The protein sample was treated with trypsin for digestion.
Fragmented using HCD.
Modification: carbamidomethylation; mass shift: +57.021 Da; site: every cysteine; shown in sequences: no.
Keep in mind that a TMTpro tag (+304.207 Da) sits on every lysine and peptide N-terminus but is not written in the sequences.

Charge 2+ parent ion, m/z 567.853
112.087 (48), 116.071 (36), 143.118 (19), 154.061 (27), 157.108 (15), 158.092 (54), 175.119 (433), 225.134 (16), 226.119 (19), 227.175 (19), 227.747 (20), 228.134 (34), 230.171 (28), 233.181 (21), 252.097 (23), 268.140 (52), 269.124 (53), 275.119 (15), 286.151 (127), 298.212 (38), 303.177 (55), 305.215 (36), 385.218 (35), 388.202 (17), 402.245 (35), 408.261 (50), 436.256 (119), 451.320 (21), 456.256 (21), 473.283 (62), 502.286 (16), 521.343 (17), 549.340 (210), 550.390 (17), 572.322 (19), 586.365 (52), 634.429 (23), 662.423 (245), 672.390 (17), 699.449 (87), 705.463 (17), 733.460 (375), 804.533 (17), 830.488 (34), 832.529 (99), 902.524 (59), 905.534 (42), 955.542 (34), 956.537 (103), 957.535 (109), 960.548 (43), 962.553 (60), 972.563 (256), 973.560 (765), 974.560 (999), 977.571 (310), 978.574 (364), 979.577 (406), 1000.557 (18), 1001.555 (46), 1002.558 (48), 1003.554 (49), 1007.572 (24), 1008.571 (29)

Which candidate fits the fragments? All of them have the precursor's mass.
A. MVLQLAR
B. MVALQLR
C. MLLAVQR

Chosen: C (MLLAVQR). Counting the matched b and y ions gives 3 for A, 3 for B and 11 for C.

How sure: 0.99
Peaks accounted for:
  175.119 y1
  733.460 b4
  662.423 b3
  549.340 b2
  286.151 y2-NH3
  436.256 b1
  832.529 b5
  699.449 y6
  473.283 y4
  303.177 y2
  158.092 y1-NH3
  586.365 y5
  408.261 a1
  112.087 imm R-NH3
  298.212 int LLA
  305.215 whole tag
  402.245 y3
  385.218 y3-NH3
  634.429 a3
  456.256 y4-NH3
  804.533 a5
  521.343 a2
  705.463 a4
  157.108 y1-H2O